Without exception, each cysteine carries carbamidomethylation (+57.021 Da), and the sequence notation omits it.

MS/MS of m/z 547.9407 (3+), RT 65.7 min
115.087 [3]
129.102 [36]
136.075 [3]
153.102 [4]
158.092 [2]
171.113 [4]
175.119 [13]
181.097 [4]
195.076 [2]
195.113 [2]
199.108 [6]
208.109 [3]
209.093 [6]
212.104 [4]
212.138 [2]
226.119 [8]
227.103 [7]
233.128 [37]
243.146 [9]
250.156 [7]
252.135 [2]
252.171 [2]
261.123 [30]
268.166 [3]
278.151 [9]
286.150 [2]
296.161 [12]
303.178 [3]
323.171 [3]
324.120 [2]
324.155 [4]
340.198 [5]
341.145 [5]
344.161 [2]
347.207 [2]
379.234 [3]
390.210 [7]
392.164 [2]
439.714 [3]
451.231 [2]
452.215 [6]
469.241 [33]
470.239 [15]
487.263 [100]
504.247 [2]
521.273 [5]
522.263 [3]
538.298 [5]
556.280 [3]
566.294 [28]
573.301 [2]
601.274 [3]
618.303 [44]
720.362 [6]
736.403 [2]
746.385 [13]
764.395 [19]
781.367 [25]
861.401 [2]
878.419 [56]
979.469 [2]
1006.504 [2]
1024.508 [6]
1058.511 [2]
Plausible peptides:
1) KNPEPPTPYMPSQR (confidence 0.99)
Modified residues: none | Elemental formula: C72H112N20O22S | Calculated mass: 1640.7981 Da | Error: +1.3 ppm | Share of listed intensity explained: 86% | Cleavages seen: 12 of 13 | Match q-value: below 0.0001 | Protein match: Uncharacterized protein (LtaPh_2005600, A0A640KEI6) | Taxon: Leishmania tarentolae | Measured neutral mass: 1640.800 Da
Identified fragments: 136.075 imm(Y); 158.092 y1-NH3+; 171.113 PT-CO internal; 175.119 y1+; 181.097 PT-H2O internal; 195.113 PP internal; 199.108 PT internal; 209.093 PE-H2O internal; 212.104 NP internal; 226.119 b2-NH3+; 227.103 PE internal; 233.128 PY-CO internal; 243.146 b2+; 261.123 PY internal; 278.151 PPT-H2O internal; 286.150 y2-NH3+; 296.161 PPT internal; 303.178 y2+; 323.171 b3-NH3+; 324.155 PEP internal; 340.198 b3+; 341.145 NPE internal; 390.210 y3+; 392.164 PYM internal; 439.714 y7++; 451.231 b4-H2O+; 452.215 b4-NH3+; 469.241 b4+; 470.239 y4-NH3+; 487.263 y4+; 504.247 b9-NH3++; 538.298 a5+; 556.280 PPTPY internal; 566.294 b5+; 601.274 y5-NH3+; 618.303 y5+; 736.403 a7+; 746.385 b7-H2O+; 764.395 b7+; 781.367 y6+; 861.401 y7-NH3+; 878.419 y7+; 979.469 y8+; 1006.504 b9-H2O+; 1024.508 b9+; 1058.511 y9-H2O+

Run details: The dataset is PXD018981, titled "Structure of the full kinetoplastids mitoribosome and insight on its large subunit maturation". Organisms in this study: Leishmania tarentolae and Trypanosoma cruzi cruzi. Peptides were produced with trypsin as the protease. Data were collected on Q Exactive.